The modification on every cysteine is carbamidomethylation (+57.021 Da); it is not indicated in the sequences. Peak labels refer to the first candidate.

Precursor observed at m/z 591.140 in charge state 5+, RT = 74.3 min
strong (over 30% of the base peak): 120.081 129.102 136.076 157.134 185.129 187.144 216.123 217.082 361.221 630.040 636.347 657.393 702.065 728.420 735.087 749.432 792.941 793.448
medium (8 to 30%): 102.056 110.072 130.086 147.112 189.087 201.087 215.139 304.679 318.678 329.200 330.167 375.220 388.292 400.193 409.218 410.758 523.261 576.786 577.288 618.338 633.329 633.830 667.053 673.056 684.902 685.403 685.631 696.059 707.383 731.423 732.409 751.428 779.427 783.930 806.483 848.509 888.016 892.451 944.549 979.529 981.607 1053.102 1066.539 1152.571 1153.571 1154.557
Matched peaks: y18+++ (702.065), b7 (749.432), b6 (636.347), y1-H2O (129.102), a2 (187.144), immonium F (120.081), y6 (657.393), y19+++ (735.087), int. SE (217.082), immonium Y (136.076), y16+++ (630.040), y15++ (888.016), y14++ (806.483), y17+++ (673.056), int. SE-CO (189.087), immonium E (102.056), y1 (147.112), b7-H2O (731.423), y16++ (944.549), b8 (848.509), b2 (215.139), b6-H2O (618.338), b7-NH3 (732.409), int. SEL (330.167), b7++ (375.220), b6++ (318.678), y1-NH3 (130.086), y9 (981.607), y3 (388.292), b5 (523.261), immonium H (110.072), b4 (409.218), y6++ (329.200)
Top candidate: TLGHNLLVSELYNQLKFPVKPGDLKK (99%)
Chemical formula: C137H223N35O37
Monoisotopic mass: 2950.6644 Da
Share of listed intensity explained: 55%
Backbone bonds with an ion: 14 of 25

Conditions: Derived from Homo sapiens. Sample conditions: strain: Jurkat; extract: K-GG peptide immunoprecipitation; method: SILAC triple labelling (light/medium/heavy), basic reversed-phase fractionation; fraction: basic reversed-phase fraction 5. The digestion used trypsin. Fragmentation was done with HCD.